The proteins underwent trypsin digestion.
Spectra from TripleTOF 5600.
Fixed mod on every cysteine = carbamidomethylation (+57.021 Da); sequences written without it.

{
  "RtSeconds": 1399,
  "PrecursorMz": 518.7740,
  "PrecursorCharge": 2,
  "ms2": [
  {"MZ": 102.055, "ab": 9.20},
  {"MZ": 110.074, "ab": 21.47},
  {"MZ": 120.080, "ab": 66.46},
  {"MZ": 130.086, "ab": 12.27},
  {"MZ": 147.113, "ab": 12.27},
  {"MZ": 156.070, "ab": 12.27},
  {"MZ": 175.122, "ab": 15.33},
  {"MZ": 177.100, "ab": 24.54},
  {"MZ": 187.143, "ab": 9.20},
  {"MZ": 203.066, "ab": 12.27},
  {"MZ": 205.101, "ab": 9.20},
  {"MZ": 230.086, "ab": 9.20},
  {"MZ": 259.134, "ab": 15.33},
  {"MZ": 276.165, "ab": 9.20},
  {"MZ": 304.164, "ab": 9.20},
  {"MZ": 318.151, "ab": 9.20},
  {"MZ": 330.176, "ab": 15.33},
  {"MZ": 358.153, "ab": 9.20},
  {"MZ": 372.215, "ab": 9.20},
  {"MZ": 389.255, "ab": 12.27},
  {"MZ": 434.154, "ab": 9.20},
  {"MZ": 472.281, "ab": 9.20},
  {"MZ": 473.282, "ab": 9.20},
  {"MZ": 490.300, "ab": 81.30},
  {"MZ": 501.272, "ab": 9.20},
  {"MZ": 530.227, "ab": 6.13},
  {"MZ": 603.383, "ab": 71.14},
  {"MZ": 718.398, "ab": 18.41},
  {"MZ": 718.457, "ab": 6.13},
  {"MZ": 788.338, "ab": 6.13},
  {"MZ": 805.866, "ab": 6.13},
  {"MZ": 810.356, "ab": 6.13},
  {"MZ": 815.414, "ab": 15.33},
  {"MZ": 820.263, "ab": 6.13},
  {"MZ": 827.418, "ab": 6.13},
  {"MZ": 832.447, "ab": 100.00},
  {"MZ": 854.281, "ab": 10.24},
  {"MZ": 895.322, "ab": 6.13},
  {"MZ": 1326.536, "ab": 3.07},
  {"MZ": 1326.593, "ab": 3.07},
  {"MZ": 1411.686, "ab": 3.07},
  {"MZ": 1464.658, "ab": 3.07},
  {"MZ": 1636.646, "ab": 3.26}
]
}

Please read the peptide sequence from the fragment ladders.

The precursor sits at m/z 518.7740 with charge 2+, so the neutral mass is 1035.533 Da.

y ladder as read from the C-terminus, with water plus a proton (19.018) as the base:
y1 175.122: +156.104 = R
y2 276.165: +101.043 = T
y3 389.255: +113.090 = L/I
y4 490.300: +101.045 = T
y5 603.383: +113.083 = L/I
y6 718.398: +115.015 = D
y7 832.447: +114.049 = N
How far from the last y ion to MH+? 204.09 = a gap that could be F + G

Result: <204.09>NDLTLTR, incomplete where a mass is shown. L stands for leucine or isoleucine, which have the same mass.

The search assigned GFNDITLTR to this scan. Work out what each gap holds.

Gap 204.09 -> GF (204.090)
Its calculated mass is 1035.535 Da, and the precursor gives 1035.533.

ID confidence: 0.99
Ions assigned: y(1) (175.122), y(2) (276.165), y(3) (389.255), y(4) (490.300), y(5) (603.383), y(6) (718.398), y(7) (832.447), b(2) (205.101), y(4)-H2O (472.281), y(7)-NH3 (815.414), b(5)-NH3 (530.227), a(2) (177.100), immonium F (120.080)